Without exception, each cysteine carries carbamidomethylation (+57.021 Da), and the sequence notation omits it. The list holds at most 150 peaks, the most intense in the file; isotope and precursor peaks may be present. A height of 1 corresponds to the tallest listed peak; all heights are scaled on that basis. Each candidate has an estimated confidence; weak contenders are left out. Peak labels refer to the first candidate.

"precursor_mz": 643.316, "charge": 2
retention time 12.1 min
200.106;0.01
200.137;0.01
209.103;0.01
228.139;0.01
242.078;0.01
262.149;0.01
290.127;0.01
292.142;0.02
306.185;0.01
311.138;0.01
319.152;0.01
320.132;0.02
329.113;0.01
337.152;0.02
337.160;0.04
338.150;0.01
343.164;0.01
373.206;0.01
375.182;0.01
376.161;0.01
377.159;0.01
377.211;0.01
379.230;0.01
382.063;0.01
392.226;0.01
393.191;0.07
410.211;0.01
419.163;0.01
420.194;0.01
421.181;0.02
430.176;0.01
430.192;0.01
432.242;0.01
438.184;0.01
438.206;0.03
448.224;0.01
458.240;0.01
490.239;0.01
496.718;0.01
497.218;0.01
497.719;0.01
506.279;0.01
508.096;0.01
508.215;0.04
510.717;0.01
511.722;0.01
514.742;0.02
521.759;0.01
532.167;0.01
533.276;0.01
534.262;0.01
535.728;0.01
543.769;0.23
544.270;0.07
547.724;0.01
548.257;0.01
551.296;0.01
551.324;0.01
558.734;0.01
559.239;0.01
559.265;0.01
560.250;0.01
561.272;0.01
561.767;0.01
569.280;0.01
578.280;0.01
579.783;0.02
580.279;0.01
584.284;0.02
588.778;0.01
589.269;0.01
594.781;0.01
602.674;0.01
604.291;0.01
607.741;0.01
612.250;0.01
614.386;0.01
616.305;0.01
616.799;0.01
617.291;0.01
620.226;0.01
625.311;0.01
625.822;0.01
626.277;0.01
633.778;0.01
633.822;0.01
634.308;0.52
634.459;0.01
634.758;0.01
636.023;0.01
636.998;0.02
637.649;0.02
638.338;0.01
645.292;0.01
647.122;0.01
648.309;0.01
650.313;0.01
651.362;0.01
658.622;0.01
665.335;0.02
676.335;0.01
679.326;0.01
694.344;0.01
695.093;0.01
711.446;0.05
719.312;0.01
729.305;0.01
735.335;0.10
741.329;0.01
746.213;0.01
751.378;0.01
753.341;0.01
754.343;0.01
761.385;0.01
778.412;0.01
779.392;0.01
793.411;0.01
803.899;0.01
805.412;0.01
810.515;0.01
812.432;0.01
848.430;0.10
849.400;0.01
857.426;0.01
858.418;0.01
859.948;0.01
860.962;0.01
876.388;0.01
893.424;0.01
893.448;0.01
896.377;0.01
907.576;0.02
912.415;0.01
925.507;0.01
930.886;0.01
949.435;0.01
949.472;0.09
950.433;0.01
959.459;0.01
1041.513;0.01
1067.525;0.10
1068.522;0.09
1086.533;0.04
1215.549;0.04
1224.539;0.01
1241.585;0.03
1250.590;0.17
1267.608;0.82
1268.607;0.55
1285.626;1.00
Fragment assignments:
m/z 1285.626: precursor
m/z 634.308: precursor-18^2+
m/z 543.769: y9^2+
m/z 735.335: y6
m/z 848.430: y7
m/z 949.472: y8
m/z 544.270: y9^2+ 13C
m/z 393.191: y3
m/z 1086.533: y9
m/z 337.160: b3
m/z 508.215: y4
m/z 438.206: b4
m/z 320.132: b3-17
m/z 421.181: b4-17
m/z 665.335: b6
m/z 648.309: b6-17
m/z 200.106: b2
m/z 420.194: b4-18
m/z 533.276: b5-18
m/z 761.385: b7-17
m/z 319.152: b3-18
m/z 551.296: b5
m/z 778.412: b7
m/z 375.182: y3-18
m/z 376.161: y3-17
m/z 534.262: b5-17
m/z 262.149: y2
m/z 410.211: a4
m/z 893.448: b8
Putative peptide: QAHTLNIDMSR
Confidence in the match: firm, 99%
Mods: none | Formula: C52H88N18O18S | Monoisotopic mass: 1284.6245 Da

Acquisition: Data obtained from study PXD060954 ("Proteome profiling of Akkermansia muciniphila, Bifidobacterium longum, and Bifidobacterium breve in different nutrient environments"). The sample is from Akkermansia muciniphila ATCC BAA-835. Conditions of this sample: strain: ATCC BAA-835; treatment: monoculture; medium: BHI base medium; material: cell pellet; time: 24 h. Digestion: trypsin. Acquisition was done on timsTOF Pro.